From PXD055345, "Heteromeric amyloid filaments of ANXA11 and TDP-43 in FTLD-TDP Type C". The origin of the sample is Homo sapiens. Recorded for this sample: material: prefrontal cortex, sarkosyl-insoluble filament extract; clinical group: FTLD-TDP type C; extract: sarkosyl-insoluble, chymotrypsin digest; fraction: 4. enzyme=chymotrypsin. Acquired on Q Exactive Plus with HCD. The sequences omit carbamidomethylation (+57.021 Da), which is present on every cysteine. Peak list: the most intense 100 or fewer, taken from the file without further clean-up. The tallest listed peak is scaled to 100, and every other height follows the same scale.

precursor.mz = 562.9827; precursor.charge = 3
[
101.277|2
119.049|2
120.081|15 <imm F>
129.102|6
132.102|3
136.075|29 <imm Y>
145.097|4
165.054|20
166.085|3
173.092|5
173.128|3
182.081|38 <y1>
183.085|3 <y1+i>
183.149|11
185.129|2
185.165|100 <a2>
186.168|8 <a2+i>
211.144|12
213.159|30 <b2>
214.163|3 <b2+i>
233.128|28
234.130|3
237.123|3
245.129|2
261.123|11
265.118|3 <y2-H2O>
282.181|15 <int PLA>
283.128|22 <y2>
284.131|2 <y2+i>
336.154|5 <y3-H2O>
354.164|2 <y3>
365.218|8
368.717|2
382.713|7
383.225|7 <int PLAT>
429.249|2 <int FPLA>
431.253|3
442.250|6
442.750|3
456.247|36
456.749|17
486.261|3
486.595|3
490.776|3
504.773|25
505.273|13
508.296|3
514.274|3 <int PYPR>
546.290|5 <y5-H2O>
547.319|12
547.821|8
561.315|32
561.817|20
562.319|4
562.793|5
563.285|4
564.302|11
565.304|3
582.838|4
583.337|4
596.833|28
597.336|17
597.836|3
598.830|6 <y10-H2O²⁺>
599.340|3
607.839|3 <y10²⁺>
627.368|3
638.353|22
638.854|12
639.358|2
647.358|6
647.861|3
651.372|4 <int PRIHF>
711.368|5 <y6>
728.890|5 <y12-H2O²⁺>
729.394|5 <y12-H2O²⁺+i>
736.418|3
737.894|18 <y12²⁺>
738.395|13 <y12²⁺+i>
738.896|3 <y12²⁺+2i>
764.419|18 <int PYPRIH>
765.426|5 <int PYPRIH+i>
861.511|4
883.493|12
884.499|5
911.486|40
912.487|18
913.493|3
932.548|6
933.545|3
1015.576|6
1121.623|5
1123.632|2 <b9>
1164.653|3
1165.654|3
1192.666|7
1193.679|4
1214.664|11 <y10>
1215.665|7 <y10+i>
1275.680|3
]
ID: LVPYPRIHFPLATY
Chance of being right: 99%
Modifications: none; Elemental formula: C84H123N19O18; Precursor mass error: -1.8 ppm; Intensity explained: 41%; Cleavages seen: 7 of 13; Measured neutral mass: 1685.926 Da; Termini: one end was not made by the enzyme